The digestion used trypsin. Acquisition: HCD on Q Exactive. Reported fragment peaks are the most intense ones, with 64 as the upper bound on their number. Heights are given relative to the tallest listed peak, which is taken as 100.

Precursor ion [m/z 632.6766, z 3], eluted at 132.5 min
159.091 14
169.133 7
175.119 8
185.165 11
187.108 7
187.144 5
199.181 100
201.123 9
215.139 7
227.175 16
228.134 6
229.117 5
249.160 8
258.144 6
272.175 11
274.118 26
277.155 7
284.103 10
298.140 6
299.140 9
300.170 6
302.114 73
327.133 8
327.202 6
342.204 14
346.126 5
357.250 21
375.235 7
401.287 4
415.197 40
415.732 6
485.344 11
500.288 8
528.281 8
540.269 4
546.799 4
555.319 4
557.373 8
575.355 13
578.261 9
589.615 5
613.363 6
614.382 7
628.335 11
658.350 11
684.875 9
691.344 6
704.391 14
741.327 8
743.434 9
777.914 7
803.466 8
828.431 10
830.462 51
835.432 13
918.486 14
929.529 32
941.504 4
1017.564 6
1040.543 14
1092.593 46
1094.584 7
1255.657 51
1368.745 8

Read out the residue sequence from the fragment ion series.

Precursor (3+) at m/z 632.6766: neutral mass 1895.008 Da.

y ladder, starting at 19.018 for water plus a proton, read from the C-terminus:
y ion 357.250: +338.232 = a gap of unknown composition
y ion 485.344: +128.094 = K
y ion 614.382: +129.038 = E
y ion 743.434: +129.052 = E
y ion 830.462: +87.028 = S
y ion 929.529: +99.067 = V
y ion 1092.593: +163.064 = Y
y ion 1255.657: +163.064 = Y
y ion 1368.745: +113.088 = L/I
Going from the last y ion to the whole peptide (MH+): 527.27 = a gap of unknown composition

Here is the b series, read from the N-terminus and starting from a proton (1.007):
b2 227.175: +226.168 = maybe L/I + L/I
b3 342.204: +115.029 = D
b4 528.281: +186.077 = W

That gives (226.168 Da)DWLYYVSEEK(338.232 Da); these steps do not settle the rest. Each L may be isoleucine.

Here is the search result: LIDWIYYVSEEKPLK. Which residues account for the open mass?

LI weighs 226.168, for the gap of 226.168.
PLK weighs 338.232, for the gap of 338.232.
Total: 1895.008 Da calculated, 1895.008 Da from the precursor.

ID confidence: very high
Fragment ions:
| m/z | ion |
|---|---|
| 357.25 | y3+ |
| 485.34 | y4+ |
| 614.38 | y5+ |
| 743.43 | y6+ |
| 830.46 | y7+ |
| 415.73 | y7++ |
| 929.53 | y8+ |
| 1092.59 | y9+ |
| 546.80 | y9++ |
| 1255.66 | y10+ |
| 628.34 | y10++ |
| 1368.75 | y11+ |
| 684.88 | y11++ |
| 777.91 | y12++ |
| 835.43 | y13++ |
| 227.18 | b2+ |
| 342.20 | b3+ |
| 528.28 | b4+ |
| 199.18 | a2+ |
| 500.29 | a4+ |
| 187.11 | int. VS |
| 201.12 | int. ID-CO |
| 229.12 | int. ID |
| 249.16 | int. IY-CO |
| 258.14 | int. EK |
| 272.18 | int. WI-CO |
| 274.12 | int. DW-CO |
| 277.16 | int. IY |
| 299.14 | int. YY-CO |
| 300.17 | int. WI |
| 302.11 | int. DW |
| 327.13 | int. YY |
| 346.13 | int. SEE |
| 415.20 | int. IDW |
| 578.26 | int. DWIY |
| 159.09 | Imm-W |